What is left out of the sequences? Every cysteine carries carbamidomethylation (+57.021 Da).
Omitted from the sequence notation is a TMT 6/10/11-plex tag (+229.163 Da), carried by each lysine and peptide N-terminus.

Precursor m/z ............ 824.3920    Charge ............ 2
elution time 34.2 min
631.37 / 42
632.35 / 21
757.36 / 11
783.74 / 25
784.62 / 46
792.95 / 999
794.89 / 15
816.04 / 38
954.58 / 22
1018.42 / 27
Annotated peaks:
mz,ion
757.36,y6
631.37,b4
632.35,b4 13C
First choice: TANDM(+15.99)IHAENMR
Conf.: weak, 55%
Measured neutral mass: 1646.769 Da

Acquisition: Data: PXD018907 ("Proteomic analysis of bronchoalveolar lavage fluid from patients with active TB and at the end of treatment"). The material is from Homo sapiens. Sample conditions: material: bronchoalveolar lavage fluid supernatant; mixed groups: active TB pretreatment and end of treatment in one TMT set; extract: albumin and IgG depleted, C18 StageTip fractionated peptides; fraction: fraction 1. Cleaved with trypsin. Acquired on Orbitrap Fusion Lumos with CID. Fragments were measured at unit resolution, so match them within 0.5 m/z.